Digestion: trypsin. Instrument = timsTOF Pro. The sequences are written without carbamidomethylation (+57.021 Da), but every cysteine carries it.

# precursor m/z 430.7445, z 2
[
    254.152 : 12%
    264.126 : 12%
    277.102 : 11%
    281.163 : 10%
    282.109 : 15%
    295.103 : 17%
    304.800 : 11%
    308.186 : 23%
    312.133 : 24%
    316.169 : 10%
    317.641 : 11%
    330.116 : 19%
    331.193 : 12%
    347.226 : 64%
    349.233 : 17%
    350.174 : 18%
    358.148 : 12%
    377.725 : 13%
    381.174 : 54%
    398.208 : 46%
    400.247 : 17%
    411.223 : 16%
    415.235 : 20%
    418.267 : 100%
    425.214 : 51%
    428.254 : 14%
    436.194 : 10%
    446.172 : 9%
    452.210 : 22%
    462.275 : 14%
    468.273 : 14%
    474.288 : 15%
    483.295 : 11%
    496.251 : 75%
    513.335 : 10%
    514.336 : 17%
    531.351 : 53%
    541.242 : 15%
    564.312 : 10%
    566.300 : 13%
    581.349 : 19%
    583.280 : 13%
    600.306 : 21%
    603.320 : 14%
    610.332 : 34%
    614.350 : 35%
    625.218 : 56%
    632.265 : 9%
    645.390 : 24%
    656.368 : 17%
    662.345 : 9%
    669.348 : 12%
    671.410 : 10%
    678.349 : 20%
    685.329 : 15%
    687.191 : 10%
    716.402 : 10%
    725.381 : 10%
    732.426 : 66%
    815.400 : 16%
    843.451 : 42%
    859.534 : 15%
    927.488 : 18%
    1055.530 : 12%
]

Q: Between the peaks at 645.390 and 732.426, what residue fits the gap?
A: With a residue mass of 87.032, serine (S) matches the gap of 87.036.

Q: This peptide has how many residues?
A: A total of 8 residues.

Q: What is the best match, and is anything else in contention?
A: QSNLALSK
Estimated confidence: 99%

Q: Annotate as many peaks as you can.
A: b3-H2O 312.133 | y3 347.226 | y4 418.267 | b4-H2O 425.214 | b5-H2O 496.251 | y5-H2O 513.335 | y5 531.351 | y6 645.390 | y7 732.426

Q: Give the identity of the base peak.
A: For m/z 418.267, the assignment is y4: the last 4 residues (ALSK), charge 1+.

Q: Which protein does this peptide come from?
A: Fused isobutyryl-CoA mutase (icmF, A0A1J7CIH4), residues 269 to 276.

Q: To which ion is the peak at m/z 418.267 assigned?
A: The ion y4 gives the peak at m/z 418.267; it corresponds to the last 4 residues (ALSK), charge 1+.

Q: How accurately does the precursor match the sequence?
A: Calculated m/z: 430.7454; error: -2.2 ppm.